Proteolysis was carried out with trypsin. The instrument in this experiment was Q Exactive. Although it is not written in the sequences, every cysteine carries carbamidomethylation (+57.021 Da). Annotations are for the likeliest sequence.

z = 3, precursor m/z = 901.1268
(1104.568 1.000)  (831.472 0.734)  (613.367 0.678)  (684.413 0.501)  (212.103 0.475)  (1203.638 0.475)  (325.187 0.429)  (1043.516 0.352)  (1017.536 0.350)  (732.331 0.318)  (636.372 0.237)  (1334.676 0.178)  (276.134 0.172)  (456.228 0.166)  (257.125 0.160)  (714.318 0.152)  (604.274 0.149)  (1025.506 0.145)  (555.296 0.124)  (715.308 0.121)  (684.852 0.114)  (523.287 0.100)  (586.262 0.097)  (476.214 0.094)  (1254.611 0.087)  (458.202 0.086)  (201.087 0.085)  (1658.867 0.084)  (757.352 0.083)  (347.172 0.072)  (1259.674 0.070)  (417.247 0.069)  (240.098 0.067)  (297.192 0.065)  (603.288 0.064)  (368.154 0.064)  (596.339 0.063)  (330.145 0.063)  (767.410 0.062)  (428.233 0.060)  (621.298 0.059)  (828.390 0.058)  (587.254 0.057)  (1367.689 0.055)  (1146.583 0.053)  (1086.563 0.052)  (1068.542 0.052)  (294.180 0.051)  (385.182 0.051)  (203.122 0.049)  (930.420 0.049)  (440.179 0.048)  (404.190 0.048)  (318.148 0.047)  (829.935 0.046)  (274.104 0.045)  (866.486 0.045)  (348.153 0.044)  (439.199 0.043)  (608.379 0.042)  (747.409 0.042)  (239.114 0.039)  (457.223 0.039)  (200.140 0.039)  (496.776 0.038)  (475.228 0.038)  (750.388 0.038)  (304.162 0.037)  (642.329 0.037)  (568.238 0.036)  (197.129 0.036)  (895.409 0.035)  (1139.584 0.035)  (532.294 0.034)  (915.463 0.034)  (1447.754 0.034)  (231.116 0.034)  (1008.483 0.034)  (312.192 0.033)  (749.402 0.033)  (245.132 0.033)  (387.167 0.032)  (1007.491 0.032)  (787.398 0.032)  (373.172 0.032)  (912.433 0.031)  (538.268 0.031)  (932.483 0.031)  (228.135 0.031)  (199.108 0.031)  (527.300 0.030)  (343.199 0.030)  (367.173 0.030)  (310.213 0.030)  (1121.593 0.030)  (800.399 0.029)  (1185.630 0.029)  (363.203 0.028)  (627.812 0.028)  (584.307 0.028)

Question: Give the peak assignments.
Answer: internal PV at 197.129, internal PT at 199.108, internal NL-CO at 200.140, b2 at 201.087, internal MV-CO at 203.122, internal PN at 212.103, internal NL at 228.135, internal MV at 231.116, internal LM at 245.132, internal QQ at 257.125, internal SDA at 274.104, internal FQ at 276.134, internal PTL-H2O at 294.180, y2 at 304.162, internal PVL at 310.213, internal PTL at 312.192, internal MVS at 318.148, internal LPN at 325.187, b3-H2O at 330.145, internal AFQ at 347.172, b3 at 348.153, internal VSDA at 373.172, internal QQQ at 385.182, internal FQQ at 404.190, y3 at 417.247, internal PNLM at 456.228, b4-H2O at 458.202, internal AFQQ at 475.228, b4 at 476.214, internal PTLPN at 523.287, internal PNLMV at 555.296, b5-H2O at 586.262, y5-NH3 at 596.339, b5 at 604.274, y5 at 613.367, internal PTLPNL at 636.372, internal PNLMVS at 642.329, b6-H2O at 714.318, b6-NH3 at 715.308, b6 at 732.331, y15++ at 829.935, y7 at 831.472, y9 at 1017.536, b9-H2O at 1025.506, b9 at 1043.516, y10-H2O at 1086.563, y10 at 1104.568, y11-H2O at 1185.630, y11 at 1203.638, b11 at 1254.611, y12 at 1334.676, b12 at 1367.689, y13 at 1447.754, y15 at 1658.867

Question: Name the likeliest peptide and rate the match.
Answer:
1) EAFQQQPTLPNLMVSDAFAPVLER (firm)

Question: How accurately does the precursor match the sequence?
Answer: Since the calculated m/z is 901.1267, the error works out to +0.2 ppm.

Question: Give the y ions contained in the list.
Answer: y2, y3, y5, y7, y9, y10, y11, y12, y13 and y15.